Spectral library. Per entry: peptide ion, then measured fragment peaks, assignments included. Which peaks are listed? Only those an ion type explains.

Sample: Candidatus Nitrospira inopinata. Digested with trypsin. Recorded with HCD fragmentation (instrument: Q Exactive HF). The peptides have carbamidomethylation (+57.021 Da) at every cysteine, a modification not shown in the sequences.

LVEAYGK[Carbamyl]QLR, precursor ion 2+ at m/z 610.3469
86.097: 52% (immonium L/I)
102.056: 8% (immonium E)
136.076: 18% (immonium Y)
173.093: 6% (internal EA-CO)
175.120: 26% (y1)
185.165: 100% (a2)
201.088: 6% (internal EA)
201.124: 5% (internal VE-CO)
213.160: 50% (b2)
229.119: 7% (internal VE)
288.204: 7% (y2)
300.156: 6% (internal VEA)
342.203: 14% (b3)
395.715: 5% (y6-NH3++)
404.228: 4% (y6++)
413.240: 4% (b4)
416.263: 9% (y3)
587.364: 4% (y4)
627.359: 12% (y5-NH3)
644.388: 29% (y5)
790.422: 8% (y6-NH3)
807.449: 25% (y6)
861.460: 6% (y7-NH3)
878.486: 25% (y7)
989.518: 4% (y8-H2O)
990.503: 15% (y8-NH3)
1007.529: 38% (y8)
Assignment confidence: fairly confident, 90%